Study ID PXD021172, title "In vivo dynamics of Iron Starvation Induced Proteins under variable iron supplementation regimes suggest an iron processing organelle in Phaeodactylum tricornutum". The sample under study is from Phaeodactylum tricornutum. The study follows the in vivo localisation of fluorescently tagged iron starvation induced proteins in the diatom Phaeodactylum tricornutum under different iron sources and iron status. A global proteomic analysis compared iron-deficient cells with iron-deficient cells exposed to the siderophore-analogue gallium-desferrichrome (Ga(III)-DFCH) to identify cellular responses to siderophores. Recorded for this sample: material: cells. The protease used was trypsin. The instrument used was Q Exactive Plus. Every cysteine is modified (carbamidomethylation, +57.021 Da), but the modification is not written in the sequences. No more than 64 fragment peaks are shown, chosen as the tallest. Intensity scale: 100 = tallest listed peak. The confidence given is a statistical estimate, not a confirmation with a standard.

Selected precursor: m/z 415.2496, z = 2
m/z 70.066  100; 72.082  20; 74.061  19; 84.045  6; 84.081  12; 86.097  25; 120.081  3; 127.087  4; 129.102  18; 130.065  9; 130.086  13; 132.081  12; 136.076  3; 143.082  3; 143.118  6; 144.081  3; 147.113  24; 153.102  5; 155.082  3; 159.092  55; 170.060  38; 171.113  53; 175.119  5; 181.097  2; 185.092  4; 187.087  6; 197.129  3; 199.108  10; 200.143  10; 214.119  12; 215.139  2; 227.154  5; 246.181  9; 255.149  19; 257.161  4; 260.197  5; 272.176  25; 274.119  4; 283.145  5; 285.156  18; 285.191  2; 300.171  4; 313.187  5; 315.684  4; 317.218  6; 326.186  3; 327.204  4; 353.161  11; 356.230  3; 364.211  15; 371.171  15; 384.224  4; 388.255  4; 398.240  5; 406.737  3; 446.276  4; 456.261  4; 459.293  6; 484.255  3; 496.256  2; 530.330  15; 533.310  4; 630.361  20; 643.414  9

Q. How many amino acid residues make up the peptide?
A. The peptide is 8 residues long.

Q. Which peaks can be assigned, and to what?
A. {"72.082": "imm(V)", "84.081": "imm(K-NH3)", "86.097": "imm(L/I)", "129.102": "y1-H2O", "130.086": "y1-NH3", "147.113": "y1", "159.092": "imm(W)", "214.119": "internal-AAA", "246.181": "y2", "272.176": "a2", "285.156": "internal-AAAA", "300.171": "b2", "313.187": "internal-AAAV", "317.218": "y3", "327.204": "internal-LAAA", "388.255": "y4", "406.737": "precursor-NH3^2+", "459.293": "y5", "530.330": "y6", "643.414": "y7"}

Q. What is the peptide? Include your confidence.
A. WLAAAAVK 0.99